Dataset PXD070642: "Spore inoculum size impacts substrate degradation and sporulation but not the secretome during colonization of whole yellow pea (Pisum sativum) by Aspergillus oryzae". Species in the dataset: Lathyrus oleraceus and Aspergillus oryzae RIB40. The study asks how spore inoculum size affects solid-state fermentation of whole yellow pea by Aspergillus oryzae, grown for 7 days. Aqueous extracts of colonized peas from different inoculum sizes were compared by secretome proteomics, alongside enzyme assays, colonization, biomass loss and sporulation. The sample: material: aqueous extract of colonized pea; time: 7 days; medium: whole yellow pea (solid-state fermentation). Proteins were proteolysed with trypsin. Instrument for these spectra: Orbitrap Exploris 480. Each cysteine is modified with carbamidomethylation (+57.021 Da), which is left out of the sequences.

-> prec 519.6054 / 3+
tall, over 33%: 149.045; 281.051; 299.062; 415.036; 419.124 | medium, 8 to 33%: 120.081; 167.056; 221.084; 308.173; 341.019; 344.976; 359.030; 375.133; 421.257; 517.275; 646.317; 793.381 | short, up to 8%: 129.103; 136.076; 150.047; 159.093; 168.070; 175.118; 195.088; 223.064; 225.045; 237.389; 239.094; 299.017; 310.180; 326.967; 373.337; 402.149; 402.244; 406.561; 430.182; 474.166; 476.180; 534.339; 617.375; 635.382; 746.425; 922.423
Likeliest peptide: GHILLTEFEDQVR, 99%
Modifications: none
Elemental formula: C69H109N19O22
Calculated monoisotopic mass: 1555.7995 Da
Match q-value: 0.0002
Protein match: DNA, SC023 (AO090023000053, Q2UIH5)
Precursor neutral mass: 1555.794 Da
Fragment assignments: 175.118 -> y1, 402.244 -> y3, 517.275 -> y4, 646.317 -> y5, 793.381 -> y6, 922.423 -> y7, 195.088 -> b2, 308.173 -> b3, 421.257 -> b4, 534.339 -> b5, 635.382 -> b6, 617.375 -> b6-H2O, 746.425 -> b7-H2O, 120.081 -> imm F